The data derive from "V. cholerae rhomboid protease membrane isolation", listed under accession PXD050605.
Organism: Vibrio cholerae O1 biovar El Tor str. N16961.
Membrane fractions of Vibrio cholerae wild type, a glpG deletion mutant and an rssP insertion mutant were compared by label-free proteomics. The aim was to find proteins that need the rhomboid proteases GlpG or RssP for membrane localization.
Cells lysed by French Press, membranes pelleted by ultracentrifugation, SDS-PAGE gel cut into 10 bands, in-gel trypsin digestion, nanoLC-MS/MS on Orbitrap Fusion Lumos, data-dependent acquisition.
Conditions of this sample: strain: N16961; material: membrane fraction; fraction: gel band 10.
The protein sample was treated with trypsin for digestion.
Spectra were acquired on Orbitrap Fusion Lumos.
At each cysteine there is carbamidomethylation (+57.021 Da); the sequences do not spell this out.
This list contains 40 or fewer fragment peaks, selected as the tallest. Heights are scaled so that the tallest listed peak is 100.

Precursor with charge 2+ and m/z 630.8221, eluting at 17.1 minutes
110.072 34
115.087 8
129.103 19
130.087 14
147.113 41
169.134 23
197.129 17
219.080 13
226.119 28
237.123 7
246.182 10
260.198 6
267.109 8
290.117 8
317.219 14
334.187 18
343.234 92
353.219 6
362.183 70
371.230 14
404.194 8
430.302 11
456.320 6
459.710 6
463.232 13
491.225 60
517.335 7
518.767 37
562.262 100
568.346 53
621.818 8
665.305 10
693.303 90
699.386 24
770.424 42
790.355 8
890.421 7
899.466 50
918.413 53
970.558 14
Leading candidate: [-17.0265]-QIHEAMPQPVK
Match confidence: 0.99
Other candidates: -
PTMs: cyclisation to pyroglutamate on the N-terminus; Mass error: -2.9 ppm; Intensity explained: 86%; Protein's organism: Vibrio cholerae; Observed mass: 1259.630 Da; Residues the ladder does not order: Q1-I2
Peak identities: b5 (562.262); y3 (343.234); b6 (693.303); b3 (362.183); b4 (491.225); y5 (568.346); b8 (918.413); y8 (899.466); y7 (770.424); y1 (147.113); y9 2+ (518.767); H immonium (110.072); internal PQ (226.119); y6 (699.386); y1-H2O (129.103); a3 (334.187); a2 (197.129); y1-NH3 (130.087); a4 (463.232); a6 (665.305); y2 (246.182); prec-H2O 2+ (621.818); internal HE (267.109); b7 (790.355); a8 (890.421); b8 2+ (459.710)